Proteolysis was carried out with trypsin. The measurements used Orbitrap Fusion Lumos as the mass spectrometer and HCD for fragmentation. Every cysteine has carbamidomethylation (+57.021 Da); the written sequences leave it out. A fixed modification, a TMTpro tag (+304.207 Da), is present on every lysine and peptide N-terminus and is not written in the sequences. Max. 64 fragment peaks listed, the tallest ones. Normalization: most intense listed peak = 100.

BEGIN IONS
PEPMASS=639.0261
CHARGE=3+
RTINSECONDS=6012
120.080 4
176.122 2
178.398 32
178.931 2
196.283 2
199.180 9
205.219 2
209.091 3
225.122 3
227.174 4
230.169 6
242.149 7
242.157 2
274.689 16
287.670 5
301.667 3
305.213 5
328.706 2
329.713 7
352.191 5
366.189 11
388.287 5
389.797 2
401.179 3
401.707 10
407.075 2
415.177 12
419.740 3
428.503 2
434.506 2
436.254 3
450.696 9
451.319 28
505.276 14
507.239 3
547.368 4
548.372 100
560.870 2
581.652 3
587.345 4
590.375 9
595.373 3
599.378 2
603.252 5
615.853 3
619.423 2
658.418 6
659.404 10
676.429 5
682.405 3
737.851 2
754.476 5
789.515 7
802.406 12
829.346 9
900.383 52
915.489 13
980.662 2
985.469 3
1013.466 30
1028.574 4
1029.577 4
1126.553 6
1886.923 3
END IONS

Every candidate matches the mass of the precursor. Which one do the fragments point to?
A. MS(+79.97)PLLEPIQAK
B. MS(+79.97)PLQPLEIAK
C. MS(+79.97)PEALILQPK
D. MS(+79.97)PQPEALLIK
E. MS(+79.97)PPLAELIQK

Choose C, MS(+79.97)PEALILQPK. b and y ion matches: 3 for A, 3 for B, 11 for C, 3 for D and 3 for E.

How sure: 0.99
Peak assignments: y_1 451.32, y_2 548.37, y_2++ 274.69, y_3 676.43, y_4 789.52, b_1 436.25, b_2 603.25, b_4 829.35, b_5 900.38, b_6 1013.47, b_7 1126.55, y_3-H2O 658.42, y_3-NH3 659.40, y_8-H2O++ 599.38, b_2-H3PO4 505.28, b_5-H3PO4 802.41, b_6-H3PO4 915.49, b_7-H3PO4 1028.57, a_6 985.47, internal LI-CO 199.18, internal LI 227.17, internal LQ 242.15, tag ion 305.21, b_7-H3PO4 isotope 1029.58